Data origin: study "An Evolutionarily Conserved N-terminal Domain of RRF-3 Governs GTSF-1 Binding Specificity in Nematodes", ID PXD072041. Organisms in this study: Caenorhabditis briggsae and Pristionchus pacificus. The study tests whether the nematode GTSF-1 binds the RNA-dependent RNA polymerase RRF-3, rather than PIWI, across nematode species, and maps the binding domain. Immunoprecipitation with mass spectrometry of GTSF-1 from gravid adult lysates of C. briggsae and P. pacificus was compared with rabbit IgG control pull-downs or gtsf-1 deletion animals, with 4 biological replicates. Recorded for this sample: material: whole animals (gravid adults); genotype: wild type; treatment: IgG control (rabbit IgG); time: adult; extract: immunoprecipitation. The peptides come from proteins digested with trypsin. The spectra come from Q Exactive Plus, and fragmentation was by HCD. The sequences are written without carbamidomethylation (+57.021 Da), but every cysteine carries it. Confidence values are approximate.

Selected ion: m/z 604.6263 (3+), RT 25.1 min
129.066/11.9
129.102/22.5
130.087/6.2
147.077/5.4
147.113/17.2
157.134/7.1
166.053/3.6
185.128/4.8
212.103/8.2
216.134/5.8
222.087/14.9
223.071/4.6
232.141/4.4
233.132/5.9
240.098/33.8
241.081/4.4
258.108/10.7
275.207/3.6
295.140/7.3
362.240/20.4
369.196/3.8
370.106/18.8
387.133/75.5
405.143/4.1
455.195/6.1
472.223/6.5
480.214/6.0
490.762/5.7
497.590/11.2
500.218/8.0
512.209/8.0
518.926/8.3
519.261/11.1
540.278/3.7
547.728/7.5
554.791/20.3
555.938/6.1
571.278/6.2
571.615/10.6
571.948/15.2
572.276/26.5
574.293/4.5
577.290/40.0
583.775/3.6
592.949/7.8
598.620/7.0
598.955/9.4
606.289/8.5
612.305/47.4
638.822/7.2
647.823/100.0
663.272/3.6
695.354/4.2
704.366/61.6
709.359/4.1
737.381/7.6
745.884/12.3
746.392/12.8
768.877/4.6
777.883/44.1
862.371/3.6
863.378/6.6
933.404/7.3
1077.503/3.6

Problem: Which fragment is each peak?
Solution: 147.113 y1 +K, 275.207 y2 +K, 362.240 y3 +S, 737.381 y6 +PYD, 369.196 y6^2+, 490.762 y8^2+ +SR, 554.791 y9^2+ +Q, 612.305 y10^2+ +D, 647.823 y11^2+ +A, 704.366 y12^2+ +L, 777.883 y13^2+ +M[Oxidation], 518.926 y13^3+, 258.108 b2 +EQ, 405.143 b3 +M[Oxidation], 129.102 y1-H2O, 130.087 y1-NH3, 638.822 y11-H2O^2+, 695.354 y12-H2O^2+, 745.884 y13-CH4SO^2+, 768.877 y13-H2O^2+, 240.098 b2-H2O, 241.081 b2-NH3, 387.133 b3-H2O, 500.218 b4-H2O, 598.620 precursor-H2O^3+, 598.955 precursor-NH3^3+, 157.134 LA-CO internal, 185.128 LA internal, 216.134 SK internal, 519.261 y13^3+ isotope, 746.392 y13-CH4SO^2+ isotope

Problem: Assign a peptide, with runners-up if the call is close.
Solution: EQM[Oxidation]LADQSRPYDSKK - 99%